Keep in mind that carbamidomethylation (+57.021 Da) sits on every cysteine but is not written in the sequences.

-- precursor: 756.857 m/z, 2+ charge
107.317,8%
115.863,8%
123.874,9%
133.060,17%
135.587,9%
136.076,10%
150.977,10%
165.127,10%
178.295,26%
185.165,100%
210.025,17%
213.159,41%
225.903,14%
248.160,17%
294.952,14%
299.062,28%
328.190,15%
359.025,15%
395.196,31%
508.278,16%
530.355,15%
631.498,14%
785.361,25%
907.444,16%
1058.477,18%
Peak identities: 248.160 y(2) +TK; 395.196 y(3) +M(+15.99); 508.278 y(4) +I; 213.159 b(2) +LV; 328.190 b(3) +D; 185.165 a(2)
Top hit: LVDQSWM(+15.99)EIM(+15.99)TK
Certainty: 0.90
Mods: oxidation on M7 and oxidation on M10 | Calculated mass: 1511.7000 Da | Bond coverage: 5 of 11 | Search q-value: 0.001 | Neutral mass: 1511.699 Da

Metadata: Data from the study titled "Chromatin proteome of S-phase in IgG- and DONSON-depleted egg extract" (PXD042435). Source species: Xenopus laevis. The sample: material: egg extract replicating chromatin; fraction: band 04. Protein cleavage by trypsin. Analysis was carried out on Orbitrap Fusion Lumos.